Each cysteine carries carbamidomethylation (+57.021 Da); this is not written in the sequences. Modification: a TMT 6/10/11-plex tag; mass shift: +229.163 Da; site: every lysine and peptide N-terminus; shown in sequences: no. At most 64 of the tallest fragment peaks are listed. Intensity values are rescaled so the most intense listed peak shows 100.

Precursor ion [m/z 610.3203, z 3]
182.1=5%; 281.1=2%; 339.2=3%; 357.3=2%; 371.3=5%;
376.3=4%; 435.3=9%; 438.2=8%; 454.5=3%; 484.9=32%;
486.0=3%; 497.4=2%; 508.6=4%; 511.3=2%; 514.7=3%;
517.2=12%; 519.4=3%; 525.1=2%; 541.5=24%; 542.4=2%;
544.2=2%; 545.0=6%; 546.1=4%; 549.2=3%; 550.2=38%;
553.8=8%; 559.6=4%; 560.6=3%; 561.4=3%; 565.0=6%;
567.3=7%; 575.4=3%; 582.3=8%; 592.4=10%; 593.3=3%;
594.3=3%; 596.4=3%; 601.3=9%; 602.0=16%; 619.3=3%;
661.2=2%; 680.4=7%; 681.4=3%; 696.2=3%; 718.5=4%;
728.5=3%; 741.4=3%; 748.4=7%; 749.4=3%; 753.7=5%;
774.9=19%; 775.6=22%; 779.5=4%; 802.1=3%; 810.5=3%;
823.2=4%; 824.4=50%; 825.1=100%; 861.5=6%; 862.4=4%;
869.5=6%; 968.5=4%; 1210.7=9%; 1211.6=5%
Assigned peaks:
y(1): 182.1
y(2): 281.1
y(3)-H2O: 376.3
b(5) 2+: 435.3
b(6) 2+: 484.9
b(7) 2+: 541.5
b(3): 594.3
y(5)-H2O: 601.3
y(5): 619.3
b(4): 741.4
y(6): 748.4
y(6) isotope: 749.4
b(11) 2+: 774.9
b(12) 2+: 824.4
y(7): 861.5
y(7) isotope: 862.4
b(5): 869.5
b(6): 968.5
b(8): 1210.7
b(8) isotope: 1211.6
Top hit: FCGFQVLEPQLVY - 0.90
Modified residues: only the fixed ones; Elemental formula: C84[13C]4H130N17[15N]O22S; Monoisotopic mass: 1827.9432 Da; Mass error: -2.3 ppm; Backbone bonds with an ion: 8 of 12; Measured neutral mass: 1827.939 Da; Cleavage: one end was not made by the enzyme; Order not shown by the fragments: F1-G3, P9-L11

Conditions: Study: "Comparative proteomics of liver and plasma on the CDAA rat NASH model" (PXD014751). The sample originates from Rattus norvegicus. Sample details: strain: Han Wistar (RjHan:WI); time: 12 weeks on diet; diet: CDAA and CSAA animals mixed in one TMT plex. Enzyme used for proteolysis: trypsin. Recorded with CID fragmentation (instrument: Orbitrap Fusion Lumos). Low-resolution MS/MS; allow 0.5 m/z on fragment masses.